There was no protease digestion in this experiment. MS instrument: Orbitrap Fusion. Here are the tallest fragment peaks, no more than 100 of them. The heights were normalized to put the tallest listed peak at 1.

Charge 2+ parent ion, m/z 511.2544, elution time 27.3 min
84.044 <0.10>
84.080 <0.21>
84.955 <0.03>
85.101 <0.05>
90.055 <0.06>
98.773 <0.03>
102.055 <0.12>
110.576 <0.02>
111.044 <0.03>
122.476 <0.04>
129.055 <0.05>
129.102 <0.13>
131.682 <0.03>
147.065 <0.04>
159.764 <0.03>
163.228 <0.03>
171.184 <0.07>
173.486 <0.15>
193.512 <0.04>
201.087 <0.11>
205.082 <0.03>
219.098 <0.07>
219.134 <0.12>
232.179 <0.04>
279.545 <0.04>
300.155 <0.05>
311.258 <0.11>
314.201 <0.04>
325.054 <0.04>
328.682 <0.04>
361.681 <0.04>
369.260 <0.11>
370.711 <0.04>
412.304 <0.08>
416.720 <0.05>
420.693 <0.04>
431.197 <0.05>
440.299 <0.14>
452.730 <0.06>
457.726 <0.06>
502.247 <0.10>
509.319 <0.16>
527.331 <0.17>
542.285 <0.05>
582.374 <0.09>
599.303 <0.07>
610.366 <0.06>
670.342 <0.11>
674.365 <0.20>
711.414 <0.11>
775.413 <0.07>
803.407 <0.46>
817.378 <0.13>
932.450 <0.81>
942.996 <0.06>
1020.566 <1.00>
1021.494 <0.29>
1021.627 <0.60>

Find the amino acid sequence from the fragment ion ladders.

With a charge of 2+, the precursor at m/z 511.2544 amounts to 1020.494 Da as a neutral molecule.

Series: b; read from: N-terminus; start: a proton (1.007):
b 369.260: +368.253 = a gap, left open
b 440.299: +71.039 = A
b 527.331: +87.032 = S
b 674.365: +147.034 = M(+15.99)
b 803.407: +129.042 = E
b 932.450: +129.043 = E
Last b ion to whole peptide (MH+, less water): 71.04 = A

What the steps support is [gap 368.253]ASM(ox)EEA; they leave the rest open.

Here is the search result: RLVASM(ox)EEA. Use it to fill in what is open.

368.253 = RLV (calculated 368.254)
Total: 1020.491 Da calculated, 1020.494 Da from the precursor.

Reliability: 99%
Ion assignments: imm. E-H2O (84.044), y1 (90.055), imm. E (102.055), y2-H2O (201.087), y2 (219.098), b6-H2O++ (328.682), b3 (369.260), a4 (412.304), b4 (440.299), b8-H2O++ (457.726), p-H2O++ (502.247), b5-H2O (509.319), b5 (527.331), b6-CH4SO (610.366), b6 (674.365), a7 (775.413), b7 (803.407), b8 (932.450), p (1021.494)